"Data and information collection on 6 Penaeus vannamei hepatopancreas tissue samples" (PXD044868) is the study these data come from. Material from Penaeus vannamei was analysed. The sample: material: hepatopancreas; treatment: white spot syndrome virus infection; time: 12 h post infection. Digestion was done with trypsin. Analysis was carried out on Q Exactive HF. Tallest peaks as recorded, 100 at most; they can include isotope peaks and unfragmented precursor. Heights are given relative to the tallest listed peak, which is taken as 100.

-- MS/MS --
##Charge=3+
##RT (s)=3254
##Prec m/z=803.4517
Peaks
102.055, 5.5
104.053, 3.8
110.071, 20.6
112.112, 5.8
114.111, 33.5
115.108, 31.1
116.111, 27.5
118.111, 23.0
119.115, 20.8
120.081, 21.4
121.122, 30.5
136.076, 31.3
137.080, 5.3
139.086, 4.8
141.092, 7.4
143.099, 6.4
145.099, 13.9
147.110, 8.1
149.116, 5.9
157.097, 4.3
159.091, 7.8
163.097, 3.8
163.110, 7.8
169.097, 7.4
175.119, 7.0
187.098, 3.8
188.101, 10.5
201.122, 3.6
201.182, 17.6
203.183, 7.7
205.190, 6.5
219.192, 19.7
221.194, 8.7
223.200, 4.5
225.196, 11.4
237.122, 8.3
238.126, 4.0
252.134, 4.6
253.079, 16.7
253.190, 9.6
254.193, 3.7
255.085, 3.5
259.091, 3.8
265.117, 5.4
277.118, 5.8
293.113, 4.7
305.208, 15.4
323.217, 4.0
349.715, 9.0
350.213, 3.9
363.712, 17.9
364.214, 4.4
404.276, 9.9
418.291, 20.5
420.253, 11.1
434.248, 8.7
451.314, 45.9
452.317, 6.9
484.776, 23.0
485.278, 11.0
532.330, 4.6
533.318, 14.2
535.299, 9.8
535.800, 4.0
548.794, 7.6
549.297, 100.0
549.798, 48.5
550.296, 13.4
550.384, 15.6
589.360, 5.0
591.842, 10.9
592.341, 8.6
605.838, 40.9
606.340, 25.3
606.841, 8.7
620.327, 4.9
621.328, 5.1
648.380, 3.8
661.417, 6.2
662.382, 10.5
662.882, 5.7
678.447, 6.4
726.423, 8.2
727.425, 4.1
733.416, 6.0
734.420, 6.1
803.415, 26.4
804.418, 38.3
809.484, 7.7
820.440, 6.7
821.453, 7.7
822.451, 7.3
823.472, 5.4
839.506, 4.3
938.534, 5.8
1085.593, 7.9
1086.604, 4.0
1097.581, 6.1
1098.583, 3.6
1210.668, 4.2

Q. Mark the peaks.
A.
451.31  y1
550.38  y2
678.45  y3
809.48  y4
938.53  y5
1085.59  y6
404.28  b1
532.33  b2
589.36  b3
726.42  b4
363.71  b4²⁺
839.51  b5
420.25  b5²⁺
484.78  b6²⁺
1097.58  b7
549.30  b7²⁺
1210.67  b8
605.84  b8²⁺
662.38  b9²⁺
661.42  y3-NH3
259.09  internal-EE
277.12  internal-FE
102.06  imm E
104.05  imm M
110.07  imm H
114.11  reporter
115.11  reporter
116.11  reporter
118.11  reporter
119.12  reporter
121.12  reporter
364.21  b4²⁺ iso1
452.32  y1 iso1
485.28  b6²⁺ iso1
549.80  b7²⁺ iso1
550.30  b7²⁺ iso2
606.34  b8²⁺ iso1
606.84  b8²⁺ iso2
662.88  b9²⁺ iso1
727.43  b4 iso1
1086.60  y6 iso1
1098.58  b7 iso1

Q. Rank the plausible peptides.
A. [+304.2054]-VQGHLEEIIFEMQVK[+304.2054] (confident, 99%)

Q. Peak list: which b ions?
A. b1, b2, b3, b4, b5, b6, b7, b8 and b9.

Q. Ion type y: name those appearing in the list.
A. y1, y2, y3, y4, y5 and y6.